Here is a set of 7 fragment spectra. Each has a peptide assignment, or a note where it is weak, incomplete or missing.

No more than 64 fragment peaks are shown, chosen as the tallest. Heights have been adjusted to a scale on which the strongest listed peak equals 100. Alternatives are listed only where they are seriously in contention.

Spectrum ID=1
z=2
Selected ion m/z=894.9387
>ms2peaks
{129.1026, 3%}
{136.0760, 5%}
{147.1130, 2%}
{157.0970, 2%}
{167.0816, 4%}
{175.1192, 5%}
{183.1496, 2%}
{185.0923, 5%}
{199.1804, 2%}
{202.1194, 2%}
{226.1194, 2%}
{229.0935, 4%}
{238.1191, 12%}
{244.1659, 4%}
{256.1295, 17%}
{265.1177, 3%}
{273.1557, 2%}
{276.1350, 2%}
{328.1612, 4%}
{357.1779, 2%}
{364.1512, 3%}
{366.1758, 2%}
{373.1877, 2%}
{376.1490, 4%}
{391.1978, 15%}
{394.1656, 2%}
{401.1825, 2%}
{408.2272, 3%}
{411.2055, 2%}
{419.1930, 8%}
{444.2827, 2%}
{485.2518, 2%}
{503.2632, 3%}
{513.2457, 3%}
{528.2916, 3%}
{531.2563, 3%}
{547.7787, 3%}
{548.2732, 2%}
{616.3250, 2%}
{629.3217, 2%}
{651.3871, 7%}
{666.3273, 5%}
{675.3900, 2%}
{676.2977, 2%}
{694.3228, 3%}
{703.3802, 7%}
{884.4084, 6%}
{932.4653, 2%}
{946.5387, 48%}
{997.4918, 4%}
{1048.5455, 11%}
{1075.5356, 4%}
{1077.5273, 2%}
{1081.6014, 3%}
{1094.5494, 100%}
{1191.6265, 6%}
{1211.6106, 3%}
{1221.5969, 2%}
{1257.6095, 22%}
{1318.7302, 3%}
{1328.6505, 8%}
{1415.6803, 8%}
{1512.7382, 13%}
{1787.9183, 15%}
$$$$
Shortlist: {"EYTFDSVPPTPGPGVPK as its M+1 isotope": "low, 45%", "other": "low, 55%"}
Annotated peaks: y1-H2O = 129.1026, immonium Y = 136.0760, y1 = 147.1130, y2 = 244.1659, a2 = 265.1177, b3-H2O = 376.1490, b3 = 394.1656, y7 = 651.3871, y10 = 946.5387

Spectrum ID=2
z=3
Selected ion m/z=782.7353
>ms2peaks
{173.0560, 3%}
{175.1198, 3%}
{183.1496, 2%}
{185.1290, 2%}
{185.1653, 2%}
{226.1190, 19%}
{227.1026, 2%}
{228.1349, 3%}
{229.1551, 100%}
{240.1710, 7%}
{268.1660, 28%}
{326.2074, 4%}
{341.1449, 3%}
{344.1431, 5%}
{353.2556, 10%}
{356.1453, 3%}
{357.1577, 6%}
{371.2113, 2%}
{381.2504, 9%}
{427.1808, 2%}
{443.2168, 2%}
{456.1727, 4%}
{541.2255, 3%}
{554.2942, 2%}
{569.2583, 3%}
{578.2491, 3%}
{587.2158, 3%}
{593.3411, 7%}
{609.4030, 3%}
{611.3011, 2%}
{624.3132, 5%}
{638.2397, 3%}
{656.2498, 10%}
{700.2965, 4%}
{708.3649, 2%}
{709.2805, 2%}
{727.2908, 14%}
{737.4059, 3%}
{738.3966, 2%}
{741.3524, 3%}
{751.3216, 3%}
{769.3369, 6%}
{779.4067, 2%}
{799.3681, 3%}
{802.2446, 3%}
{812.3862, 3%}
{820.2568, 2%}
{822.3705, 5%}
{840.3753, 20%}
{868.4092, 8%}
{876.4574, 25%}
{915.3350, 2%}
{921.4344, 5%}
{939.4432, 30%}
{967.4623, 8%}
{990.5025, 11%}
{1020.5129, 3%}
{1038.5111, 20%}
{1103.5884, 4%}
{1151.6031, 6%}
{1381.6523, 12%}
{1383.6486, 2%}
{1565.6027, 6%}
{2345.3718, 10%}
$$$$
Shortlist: {"APEEGGADIVVIDDPQMPGLIPL": "fairly high, 85%", "other": "very low, 15%"}
Annotated peaks: internal PQ = 226.1190, internal PE = 227.1026, y2 = 229.1551, internal PGL = 268.1660, internal DPQ = 341.1449, internal IDD = 344.1431, internal PEE = 356.1453, internal PQM = 357.1577, internal PGLI = 381.2504, b4 = 427.1808, internal VIDD = 443.2168, internal DDPQ = 456.1727, b6 = 541.2255, y6 = 609.4030, b8-H2O = 709.2805, b8 = 727.2908, b9-H2O = 822.3705, b9 = 840.3753, b10-H2O = 921.4344, b10 = 939.4432, b11 = 1038.5111, b12 = 1151.6031, b14 = 1381.6523

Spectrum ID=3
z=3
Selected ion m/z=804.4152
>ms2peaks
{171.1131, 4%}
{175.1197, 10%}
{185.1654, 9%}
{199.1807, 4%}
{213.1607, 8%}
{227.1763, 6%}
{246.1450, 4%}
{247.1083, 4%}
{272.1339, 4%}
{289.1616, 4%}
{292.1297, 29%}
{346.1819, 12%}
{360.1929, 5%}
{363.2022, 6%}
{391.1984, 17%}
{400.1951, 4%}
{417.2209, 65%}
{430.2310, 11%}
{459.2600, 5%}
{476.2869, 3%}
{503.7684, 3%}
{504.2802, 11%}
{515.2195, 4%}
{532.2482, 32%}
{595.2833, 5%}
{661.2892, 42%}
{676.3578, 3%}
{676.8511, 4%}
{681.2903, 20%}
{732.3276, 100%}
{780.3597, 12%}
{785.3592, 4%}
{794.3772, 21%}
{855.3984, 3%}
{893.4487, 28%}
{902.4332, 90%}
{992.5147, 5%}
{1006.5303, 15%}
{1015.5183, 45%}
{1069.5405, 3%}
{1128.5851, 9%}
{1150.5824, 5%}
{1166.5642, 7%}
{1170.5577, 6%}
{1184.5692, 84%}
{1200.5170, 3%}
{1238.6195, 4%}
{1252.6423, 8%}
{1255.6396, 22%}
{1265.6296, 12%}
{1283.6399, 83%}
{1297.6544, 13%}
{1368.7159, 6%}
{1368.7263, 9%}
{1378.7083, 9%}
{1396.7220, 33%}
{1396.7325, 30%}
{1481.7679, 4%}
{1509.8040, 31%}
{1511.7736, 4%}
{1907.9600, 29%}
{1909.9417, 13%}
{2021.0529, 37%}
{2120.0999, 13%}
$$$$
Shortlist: no peptide assigned

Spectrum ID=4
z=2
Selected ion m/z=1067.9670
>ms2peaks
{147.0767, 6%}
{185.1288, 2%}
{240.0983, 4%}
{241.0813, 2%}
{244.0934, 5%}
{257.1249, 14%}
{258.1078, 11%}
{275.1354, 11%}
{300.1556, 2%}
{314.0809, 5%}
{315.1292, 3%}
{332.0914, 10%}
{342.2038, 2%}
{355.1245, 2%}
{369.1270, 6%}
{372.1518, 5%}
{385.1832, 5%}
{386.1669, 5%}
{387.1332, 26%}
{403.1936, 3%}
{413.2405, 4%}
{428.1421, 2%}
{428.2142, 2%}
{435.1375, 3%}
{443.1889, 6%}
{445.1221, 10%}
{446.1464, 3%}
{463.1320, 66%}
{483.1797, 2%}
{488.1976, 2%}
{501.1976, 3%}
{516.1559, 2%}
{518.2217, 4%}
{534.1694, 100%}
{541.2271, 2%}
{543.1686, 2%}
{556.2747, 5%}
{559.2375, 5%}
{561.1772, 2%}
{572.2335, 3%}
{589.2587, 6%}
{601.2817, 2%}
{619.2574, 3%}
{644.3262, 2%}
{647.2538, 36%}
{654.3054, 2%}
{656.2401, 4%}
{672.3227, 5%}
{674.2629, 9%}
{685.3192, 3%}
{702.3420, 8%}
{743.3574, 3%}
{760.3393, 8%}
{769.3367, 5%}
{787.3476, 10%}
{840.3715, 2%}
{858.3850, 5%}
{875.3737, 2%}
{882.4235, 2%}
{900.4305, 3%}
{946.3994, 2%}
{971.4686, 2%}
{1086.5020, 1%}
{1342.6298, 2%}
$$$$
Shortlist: {"C(+39.99)STMAILDAGDSDILADQQQ": "medium, 70%", "other": "very low, 30%"}
Annotated peaks: y1 = 147.0767, internal AI = 185.1288, internal DQ = 244.0934, y2-H2O = 257.1249, y2-NH3 = 258.1078, y2 = 275.1354, internal LDA = 300.1556, b3-H2O = 314.0809, internal ADQ = 315.1292, b3 = 332.0914, internal ILD = 342.2038, internal DQQ = 372.1518, y3-H2O = 385.1832, y3-NH3 = 386.1669, y3 = 403.1936, internal AILD = 413.2405, internal LADQ = 428.2142, a4 = 435.1375, internal ADQQ = 443.1889, b4-H2O = 445.1221, b4 = 463.1320, y4-NH3 = 501.1976, b5-H2O = 516.1559, y4 = 518.2217, b5 = 534.1694, y5-NH3 = 572.2335, y5 = 589.2587, a6 = 619.2574, b6 = 647.2538, y6-NH3 = 685.3192, y6 = 702.3420, b7 = 760.3393, b8 = 875.3737, b9 = 946.3994

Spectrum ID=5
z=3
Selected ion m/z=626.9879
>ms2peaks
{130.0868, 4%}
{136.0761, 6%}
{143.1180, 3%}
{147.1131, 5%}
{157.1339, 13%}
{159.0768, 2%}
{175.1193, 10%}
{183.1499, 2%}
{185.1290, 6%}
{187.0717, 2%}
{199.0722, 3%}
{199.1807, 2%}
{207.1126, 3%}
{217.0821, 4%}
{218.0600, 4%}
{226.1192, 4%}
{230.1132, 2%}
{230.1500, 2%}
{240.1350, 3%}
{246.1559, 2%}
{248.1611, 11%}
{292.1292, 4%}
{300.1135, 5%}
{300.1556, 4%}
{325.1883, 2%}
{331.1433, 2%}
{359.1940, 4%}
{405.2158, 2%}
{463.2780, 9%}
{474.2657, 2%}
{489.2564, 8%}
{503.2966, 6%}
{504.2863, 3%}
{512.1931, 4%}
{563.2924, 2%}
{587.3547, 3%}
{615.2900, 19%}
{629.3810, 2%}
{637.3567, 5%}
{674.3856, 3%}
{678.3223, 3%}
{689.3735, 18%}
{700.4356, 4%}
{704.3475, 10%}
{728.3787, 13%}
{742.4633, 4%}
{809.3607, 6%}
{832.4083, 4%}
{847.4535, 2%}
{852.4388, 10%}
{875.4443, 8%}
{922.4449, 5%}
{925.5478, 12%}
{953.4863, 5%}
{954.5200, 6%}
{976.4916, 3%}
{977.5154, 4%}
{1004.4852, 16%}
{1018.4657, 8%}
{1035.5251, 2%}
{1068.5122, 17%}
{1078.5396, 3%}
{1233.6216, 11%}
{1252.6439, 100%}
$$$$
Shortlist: {"AGTIYQIIGEQSQGWAR as its M+1 isotope": "fairly high, 90%"}
Annotated peaks: immonium Y = 136.0761, y1 = 175.1193, b3 = 230.1132, y2 = 246.1559, b4-H2O = 325.1883, y4 = 489.2564, y6 = 704.3475, y7 = 832.4083, y15(2+) = 875.4443, y9 = 1018.4657

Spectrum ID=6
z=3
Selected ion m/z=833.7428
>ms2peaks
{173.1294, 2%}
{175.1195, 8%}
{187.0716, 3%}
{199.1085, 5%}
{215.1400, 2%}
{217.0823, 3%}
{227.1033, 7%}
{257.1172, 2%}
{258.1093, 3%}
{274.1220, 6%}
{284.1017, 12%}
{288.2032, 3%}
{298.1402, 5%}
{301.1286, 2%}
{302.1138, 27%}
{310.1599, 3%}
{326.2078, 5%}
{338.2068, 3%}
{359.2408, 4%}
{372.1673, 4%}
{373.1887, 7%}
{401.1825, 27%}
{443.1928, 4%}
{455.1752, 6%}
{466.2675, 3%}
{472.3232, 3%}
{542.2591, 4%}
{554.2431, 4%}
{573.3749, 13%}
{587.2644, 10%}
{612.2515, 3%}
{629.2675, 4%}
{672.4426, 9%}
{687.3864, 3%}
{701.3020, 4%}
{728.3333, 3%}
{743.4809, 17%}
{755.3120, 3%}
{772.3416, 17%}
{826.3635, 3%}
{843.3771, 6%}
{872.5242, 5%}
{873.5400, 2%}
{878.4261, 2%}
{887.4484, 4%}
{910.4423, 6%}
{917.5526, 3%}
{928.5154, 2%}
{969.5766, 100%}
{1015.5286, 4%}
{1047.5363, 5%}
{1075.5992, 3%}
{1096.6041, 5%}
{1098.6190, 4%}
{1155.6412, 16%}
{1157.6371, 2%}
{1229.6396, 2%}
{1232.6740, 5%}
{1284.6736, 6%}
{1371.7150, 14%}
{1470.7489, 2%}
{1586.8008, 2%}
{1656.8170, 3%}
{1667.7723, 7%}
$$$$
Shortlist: {"(+27.99)-SWVWNAAADVSEGEPEAVTLAIR": "medium, 80%", "S(+27.99)WVWNAAADVSEGEPEAVTLAIR": "very low, 10%"}
The doubt is over which residue is modified.
Annotated peaks (best match): y1 = 175.1195, internal AD = 187.0716, internal EP-CO = 199.1085, internal TL = 215.1400, internal SE = 217.0823, internal EP = 227.1033, internal AAD = 258.1093, a2 = 274.1220, b2-H2O = 284.1017, y2 = 288.2032, internal PEA = 298.1402, internal WN = 301.1286, b2 = 302.1138, y3 = 359.2408, internal WNA = 372.1673, a3 = 373.1887, b3 = 401.1825, y4 = 472.3232, y5 = 573.3749, b4 = 587.2644, y6 = 672.4426, b5 = 701.3020, y7 = 743.4809, b6-NH3 = 755.3120, b6 = 772.3416, b7-NH3 = 826.3635, b7 = 843.3771, y8 = 872.5242, y9 = 969.5766, y10 = 1098.6190, y11 = 1155.6412, y12 = 1284.6736, y13 = 1371.7150

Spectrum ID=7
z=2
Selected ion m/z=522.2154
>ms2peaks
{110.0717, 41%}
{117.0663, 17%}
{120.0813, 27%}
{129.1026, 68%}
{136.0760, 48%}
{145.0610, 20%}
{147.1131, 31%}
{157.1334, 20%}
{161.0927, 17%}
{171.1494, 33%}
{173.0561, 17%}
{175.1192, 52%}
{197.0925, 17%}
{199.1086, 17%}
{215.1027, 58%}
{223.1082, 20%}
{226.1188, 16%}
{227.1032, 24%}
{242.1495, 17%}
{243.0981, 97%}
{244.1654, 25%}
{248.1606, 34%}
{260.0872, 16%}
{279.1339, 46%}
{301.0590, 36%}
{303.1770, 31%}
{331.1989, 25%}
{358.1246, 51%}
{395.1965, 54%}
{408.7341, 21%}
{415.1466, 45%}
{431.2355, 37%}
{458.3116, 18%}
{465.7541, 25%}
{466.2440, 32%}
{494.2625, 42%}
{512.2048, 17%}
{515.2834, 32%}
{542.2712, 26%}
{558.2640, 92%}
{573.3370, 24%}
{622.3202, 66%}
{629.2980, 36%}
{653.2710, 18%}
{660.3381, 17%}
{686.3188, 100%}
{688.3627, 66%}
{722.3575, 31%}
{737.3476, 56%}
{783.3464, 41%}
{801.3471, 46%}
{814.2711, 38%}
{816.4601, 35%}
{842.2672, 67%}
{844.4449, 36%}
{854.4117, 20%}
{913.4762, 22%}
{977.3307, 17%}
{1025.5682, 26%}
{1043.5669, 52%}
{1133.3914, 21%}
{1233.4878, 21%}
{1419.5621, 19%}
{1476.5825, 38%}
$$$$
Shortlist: {"(+27.99)-DVDGAYM(+15.99)TK": "fairly high, 90%"}
Annotated peaks: y1-H2O = 129.1026, immonium Y = 136.0760, y1 = 147.1131, a2 = 215.1027, b2 = 243.0981, y2 = 248.1606, y3-CH4SO = 331.1989, b3 = 358.1246, y3 = 395.1965, b4 = 415.1466, y4-CH4SO = 494.2625, y4 = 558.2640, y6-CH4SO = 622.3202, y5 = 629.2980, y6 = 686.3188, y7-CH4SO = 737.3476, y7 = 801.3471

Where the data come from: The sample originates from Sordaria macrospora. Mycelium ground in liquid nitrogen, lysed, SDS-denatured; biotinylated proteins enriched on Strep-Tactin Sepharose, short SDS-PAGE, in-gel trypsin digest, C18 StageTips; nanoLC C18 50 cm, Q Exactive HF, HCD, label-free quantification (MaxQuant). Digestion protease: trypsin. Spectrometer: Q Exactive HF. Multiply charged fragments may be listed at their singly charged m/z, since the data were charge-deconvoluted.